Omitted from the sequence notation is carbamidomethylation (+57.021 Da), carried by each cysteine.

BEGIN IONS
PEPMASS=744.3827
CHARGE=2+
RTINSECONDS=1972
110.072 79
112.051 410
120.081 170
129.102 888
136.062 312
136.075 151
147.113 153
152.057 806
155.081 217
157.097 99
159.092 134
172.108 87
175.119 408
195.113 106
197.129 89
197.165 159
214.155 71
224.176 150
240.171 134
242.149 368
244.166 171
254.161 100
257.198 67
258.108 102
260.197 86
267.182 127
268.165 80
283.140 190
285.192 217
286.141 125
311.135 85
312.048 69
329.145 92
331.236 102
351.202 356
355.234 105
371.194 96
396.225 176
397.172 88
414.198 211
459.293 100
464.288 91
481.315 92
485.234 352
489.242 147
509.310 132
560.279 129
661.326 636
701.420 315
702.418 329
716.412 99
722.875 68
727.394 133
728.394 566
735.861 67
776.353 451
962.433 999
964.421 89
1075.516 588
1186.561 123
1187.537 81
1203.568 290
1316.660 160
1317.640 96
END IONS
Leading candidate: [Carbamyl]-KLQIWDTAGQER
Match confidence: more likely than not
Alternatives: [Carbamyl]-KIQLWDTAGQER [less likely]; [Carbamyl]-KLQLWDTAGQER [less likely]
Peaks accounted for, assuming the first: {"W immonium": 159.092, "b1": 172.108, "y1": 175.119, "a2": 257.198, "b2-H2O": 267.182, "b2-NH3": 268.165, "b2": 285.192, "LQI internal": 355.234, "b3-NH3": 396.225, "y4": 489.242, "b4-NH3": 509.310, "y5": 560.279, "y6": 661.326, "y7": 776.353, "y8": 962.433, "y9": 1075.516, "y10": 1203.568, "y11": 1316.660}

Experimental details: Sample source (organism): Homo sapiens. Sample conditions: material: lung tissue; clinical group: lung squamous cell carcinoma tumor; method: label-free LC-MS/MS, Q Exactive, basic reversed-phase fractionation; fraction: bRPLC fraction 05. Method used for fragmentation: HCD.